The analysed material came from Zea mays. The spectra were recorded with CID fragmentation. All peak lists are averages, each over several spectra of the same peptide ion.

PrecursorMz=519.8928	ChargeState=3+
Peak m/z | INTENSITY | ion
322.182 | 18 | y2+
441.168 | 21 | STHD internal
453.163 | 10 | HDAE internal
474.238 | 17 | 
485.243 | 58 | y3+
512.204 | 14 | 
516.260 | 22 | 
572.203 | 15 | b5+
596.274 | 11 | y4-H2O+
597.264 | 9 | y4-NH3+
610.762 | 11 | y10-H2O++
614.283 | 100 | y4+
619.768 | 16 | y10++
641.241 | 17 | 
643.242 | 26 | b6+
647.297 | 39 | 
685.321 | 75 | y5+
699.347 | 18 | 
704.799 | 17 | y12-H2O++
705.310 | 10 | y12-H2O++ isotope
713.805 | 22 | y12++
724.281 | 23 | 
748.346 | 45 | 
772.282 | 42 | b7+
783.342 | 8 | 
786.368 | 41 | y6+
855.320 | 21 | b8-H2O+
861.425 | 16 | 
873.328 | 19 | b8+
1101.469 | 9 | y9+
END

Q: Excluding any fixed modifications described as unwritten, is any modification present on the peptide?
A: No, nothing to report.

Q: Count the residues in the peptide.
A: The peptide is 13 residues long.

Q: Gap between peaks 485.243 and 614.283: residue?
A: The residue matching the gap of 129.040 is glutamate (E), residue mass 129.043.

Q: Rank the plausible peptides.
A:
* MSTHDAETAEYFR (firm)

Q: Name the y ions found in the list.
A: y2, y3, y4, y5, y6, y9, y10 and y12.

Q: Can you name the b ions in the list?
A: b5, b6, b7 and b8.

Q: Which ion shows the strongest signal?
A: The identity of the m/z 614.283 peak is y4+: the last 4 residues (EYFR), charge 1+.

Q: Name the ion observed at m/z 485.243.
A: The peak at m/z 485.243 is the ion y3+, which here means the last 3 residues (YFR), charge 1+.